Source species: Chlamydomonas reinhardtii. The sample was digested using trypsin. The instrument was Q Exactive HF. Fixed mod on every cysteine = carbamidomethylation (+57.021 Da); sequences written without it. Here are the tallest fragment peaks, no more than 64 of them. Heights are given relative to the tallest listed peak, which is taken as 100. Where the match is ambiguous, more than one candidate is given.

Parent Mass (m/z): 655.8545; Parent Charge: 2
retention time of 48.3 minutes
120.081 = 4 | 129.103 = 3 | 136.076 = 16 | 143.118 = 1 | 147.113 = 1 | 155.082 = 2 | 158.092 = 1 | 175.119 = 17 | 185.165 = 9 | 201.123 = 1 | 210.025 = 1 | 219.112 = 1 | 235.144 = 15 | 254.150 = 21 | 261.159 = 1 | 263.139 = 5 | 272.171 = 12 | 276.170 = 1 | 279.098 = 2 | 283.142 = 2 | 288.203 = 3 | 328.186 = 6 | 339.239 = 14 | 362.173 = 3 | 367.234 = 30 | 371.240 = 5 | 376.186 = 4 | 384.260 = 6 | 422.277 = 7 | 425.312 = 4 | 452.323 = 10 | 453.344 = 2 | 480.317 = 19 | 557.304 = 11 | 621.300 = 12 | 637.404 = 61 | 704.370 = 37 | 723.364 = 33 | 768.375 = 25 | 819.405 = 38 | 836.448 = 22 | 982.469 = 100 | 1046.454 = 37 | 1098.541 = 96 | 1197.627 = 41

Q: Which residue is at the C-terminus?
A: That is lysine (K).

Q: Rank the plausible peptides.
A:
- IVDFLADDFKK	firm, 99%

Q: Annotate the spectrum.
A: 147.113: y_1+; 422.277: y_3+; 723.364: y_6+; 836.448: y_7+; 1098.541: y_9+; 328.186: b_3+; 129.103: y_1-H2O+; 185.165: a_2+; 362.173: int VDF; 376.186: int DFL; 120.081: immonium F

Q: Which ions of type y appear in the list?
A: y1, y3, y6, y7 and y9.

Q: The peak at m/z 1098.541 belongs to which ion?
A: At m/z 1098.541: y_9+, corresponding to the last 9 residues (DFLADDFKK), charge 1+.